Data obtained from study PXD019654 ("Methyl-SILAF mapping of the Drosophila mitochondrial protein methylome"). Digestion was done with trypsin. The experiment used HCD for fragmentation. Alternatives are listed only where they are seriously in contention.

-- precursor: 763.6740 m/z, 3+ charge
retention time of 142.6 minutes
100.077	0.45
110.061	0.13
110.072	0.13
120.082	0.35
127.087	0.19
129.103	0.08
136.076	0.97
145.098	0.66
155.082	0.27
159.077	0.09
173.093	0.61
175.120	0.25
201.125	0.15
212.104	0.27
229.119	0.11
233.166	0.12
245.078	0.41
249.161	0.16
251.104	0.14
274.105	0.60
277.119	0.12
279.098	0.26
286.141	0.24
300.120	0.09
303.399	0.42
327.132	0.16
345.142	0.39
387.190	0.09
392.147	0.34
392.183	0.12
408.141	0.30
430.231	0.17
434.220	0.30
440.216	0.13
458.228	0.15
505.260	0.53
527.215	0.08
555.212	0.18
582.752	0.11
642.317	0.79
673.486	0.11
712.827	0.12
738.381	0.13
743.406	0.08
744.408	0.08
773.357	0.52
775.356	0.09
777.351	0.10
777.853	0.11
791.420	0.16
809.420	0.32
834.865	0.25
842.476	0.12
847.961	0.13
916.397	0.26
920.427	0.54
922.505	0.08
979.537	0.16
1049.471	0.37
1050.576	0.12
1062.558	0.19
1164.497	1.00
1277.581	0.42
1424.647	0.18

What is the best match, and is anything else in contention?
ATGDLYDEFIDEFMHAC[Carbamidomethyl]VR (confidence 99%)

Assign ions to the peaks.
| m/z | ion |
|---|---|
| 110.07 | Imm-H |
| 120.08 | Imm-F |
| 136.08 | Imm-Y |
| 145.10 | a2 |
| 155.08 | b2-H2O |
| 159.08 | int(TG) |
| 173.09 | b2 |
| 175.12 | y1 |
| 201.13 | int(DL-CO) |
| 212.10 | b3-H2O |
| 229.12 | int(DL) |
| 245.08 | int(DE) |
| 251.10 | int(YD-CO) |
| 274.11 | int(TGD) |
| 277.12 | int(EF) |
| 279.10 | int(YD) |
| 286.14 | int(GDL) |
| 327.13 | b4-H2O |
| 345.14 | b4 |
| 387.19 | int(TGDL) |
| 392.15 | int(DEF) |
| 392.18 | int(DLY) |
| 408.14 | int(YDE) |
| 430.23 | a5 |
| 434.22 | y3 |
| 440.22 | b5-H2O |
| 458.23 | b5 |
| 505.26 | y4 |
| 555.21 | int(YDEF) |
| 582.75 | y9++ |
| 642.32 | y5 |
| 712.83 | y11++ |
| 773.36 | y6 |
| 777.35 | y12++ |
| 777.85 | y12++ isotope |
| 834.87 | y13++ |
| 916.40 | y14++ |
| 920.43 | y7 |
| 1049.47 | y8 |
| 1164.50 | y9 |
| 1277.58 | y10 |
| 1424.65 | y11 |